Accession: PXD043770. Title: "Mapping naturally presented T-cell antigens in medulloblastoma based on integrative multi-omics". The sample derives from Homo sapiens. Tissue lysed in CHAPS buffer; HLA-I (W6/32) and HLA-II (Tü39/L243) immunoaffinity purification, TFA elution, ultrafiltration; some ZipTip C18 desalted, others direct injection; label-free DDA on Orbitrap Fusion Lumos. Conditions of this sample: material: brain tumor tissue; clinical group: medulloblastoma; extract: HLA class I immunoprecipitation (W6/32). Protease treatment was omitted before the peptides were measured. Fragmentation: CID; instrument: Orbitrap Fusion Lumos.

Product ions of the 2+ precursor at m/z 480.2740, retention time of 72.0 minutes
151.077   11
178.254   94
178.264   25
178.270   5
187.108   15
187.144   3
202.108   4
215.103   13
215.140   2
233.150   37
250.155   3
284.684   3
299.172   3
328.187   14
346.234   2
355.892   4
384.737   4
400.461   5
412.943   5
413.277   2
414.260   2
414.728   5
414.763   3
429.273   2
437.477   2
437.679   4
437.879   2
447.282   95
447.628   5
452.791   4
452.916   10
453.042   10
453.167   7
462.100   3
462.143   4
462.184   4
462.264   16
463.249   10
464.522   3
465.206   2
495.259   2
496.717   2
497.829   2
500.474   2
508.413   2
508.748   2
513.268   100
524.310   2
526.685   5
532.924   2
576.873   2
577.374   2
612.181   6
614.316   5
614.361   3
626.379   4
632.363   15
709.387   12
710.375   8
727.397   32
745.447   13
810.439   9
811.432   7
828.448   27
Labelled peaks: 187.11 a2 | 215.10 b2 | 215.14 y2-H2O | 233.15 y2 | 299.17 internal IGQ | 328.19 b3 | 346.23 y3 | 429.27 y4-H2O | 447.28 y4 | 495.26 b5-H2O | 513.27 b5 | 614.32 b6 | 632.36 y6 | 709.39 b7-H2O | 710.38 b7-NH3 | 727.40 b7 | 745.45 y7 | 810.44 b8-H2O | 828.45 b8
Best hit: DVIGQTITI (99%)
Theoretical neutral mass: 958.5335 Da | Precursor error: -0.1 ppm | Explained intensity: 57% | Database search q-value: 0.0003 | Organism: Homo sapiens